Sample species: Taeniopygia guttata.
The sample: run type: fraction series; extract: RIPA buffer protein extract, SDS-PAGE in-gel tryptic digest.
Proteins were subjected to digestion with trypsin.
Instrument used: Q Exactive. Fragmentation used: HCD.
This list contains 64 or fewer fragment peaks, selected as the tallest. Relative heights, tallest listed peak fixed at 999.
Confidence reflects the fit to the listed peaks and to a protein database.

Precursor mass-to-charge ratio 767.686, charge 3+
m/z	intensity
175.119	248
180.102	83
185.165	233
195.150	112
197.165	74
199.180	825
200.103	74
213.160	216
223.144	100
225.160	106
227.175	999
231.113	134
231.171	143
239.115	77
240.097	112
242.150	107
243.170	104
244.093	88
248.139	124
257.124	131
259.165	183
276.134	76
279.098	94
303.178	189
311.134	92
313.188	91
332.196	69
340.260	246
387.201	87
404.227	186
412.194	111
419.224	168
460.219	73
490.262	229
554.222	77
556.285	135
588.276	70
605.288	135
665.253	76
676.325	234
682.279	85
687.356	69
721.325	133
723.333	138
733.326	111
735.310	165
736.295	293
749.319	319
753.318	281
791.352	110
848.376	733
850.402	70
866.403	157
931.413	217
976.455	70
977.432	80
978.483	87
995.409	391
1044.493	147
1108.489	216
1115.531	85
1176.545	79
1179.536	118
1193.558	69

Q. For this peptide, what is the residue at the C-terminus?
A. K, that is, lysine.

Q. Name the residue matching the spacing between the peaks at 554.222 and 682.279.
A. A gap of 128.057 fits glutamine (Q), residue mass 128.059.

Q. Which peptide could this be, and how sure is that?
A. QFYDQALQQALM(+15.99)GDADASNAK, very strong, 99%

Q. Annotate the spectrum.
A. y(3) at 332.20, y(4) at 419.22, y(5) at 490.26, y(6) at 605.29, y(7) at 676.33, y(8) at 791.35, y(9) at 848.38, y(10) at 995.41, y(11) at 1108.49, y(12) at 1179.54, b(2) at 276.13, b(4) at 554.22, b(5) at 682.28, b(6) at 753.32, b(7) at 866.40, b(10) at 1193.56, y(10)-CH4SO at 931.41, y(11)-CH4SO at 1044.49, y(12)-CH4SO at 1115.53, b(5)-NH3 at 665.25, b(6)-H2O at 735.31, b(6)-NH3 at 736.30, b(8)-H2O at 976.46, b(8)-NH3 at 977.43, a(2) at 248.14, internal-GDA at 244.09, internal-QAL at 313.19, internal-QALM(+15.99) at 460.22

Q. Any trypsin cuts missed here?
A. There are none.

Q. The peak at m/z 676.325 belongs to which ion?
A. The ion observed at m/z 676.325 is y(7). It represents the last 7 residues (ADASNAK), charge 1+.

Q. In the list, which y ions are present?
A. y3, y4, y5, y6, y7, y8, y9, y10, y11 and y12.